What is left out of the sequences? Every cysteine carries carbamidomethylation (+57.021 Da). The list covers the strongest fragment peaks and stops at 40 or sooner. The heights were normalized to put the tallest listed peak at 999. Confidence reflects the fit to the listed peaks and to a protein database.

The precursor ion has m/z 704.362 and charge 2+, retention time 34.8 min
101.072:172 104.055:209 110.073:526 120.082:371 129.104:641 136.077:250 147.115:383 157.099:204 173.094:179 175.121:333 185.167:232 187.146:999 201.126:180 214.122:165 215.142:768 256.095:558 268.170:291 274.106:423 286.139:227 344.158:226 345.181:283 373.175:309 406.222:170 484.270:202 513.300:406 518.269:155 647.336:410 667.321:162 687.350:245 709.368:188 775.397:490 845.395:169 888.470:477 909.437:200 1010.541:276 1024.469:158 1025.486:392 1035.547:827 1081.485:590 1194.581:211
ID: DTGVFLQYTHAR - 99%
Calculated mass: 1406.6943 Da | Matched intensity: 51% | Backbone bonds with an ion: 8 of 11 | Protein: Probable arginine--tRNA ligase, mitochondrial (RARS2, Q5T160) | Location: 458-469 | Observed mass: 1406.709 Da | Termini: one end was not made by the enzyme | Residues the ladder does not order: D1-G3, H10-A11
Labelled peaks:
101.072,immonium Q
110.073,immonium H
120.082,immonium F
129.104,internal-GV-CO
136.077,immonium Y
157.099,internal-GV
175.121,y1+
256.095,b3-H2O+
274.106,b3+
345.181,a4+
373.175,b4+
484.270,y4+
518.269,y8++
647.336,y5+
775.397,y6+
888.470,y7+
1025.486,b9+
1035.547,y8+

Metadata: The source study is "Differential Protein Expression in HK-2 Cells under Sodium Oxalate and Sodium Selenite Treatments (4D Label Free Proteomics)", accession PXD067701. Organism(s): Homo sapiens. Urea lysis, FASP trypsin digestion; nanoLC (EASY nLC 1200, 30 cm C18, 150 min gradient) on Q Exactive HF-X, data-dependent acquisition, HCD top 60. Experimental condition: strain: HK-2; material: cells. For digestion, trypsin was used. Ions fragmented via HCD.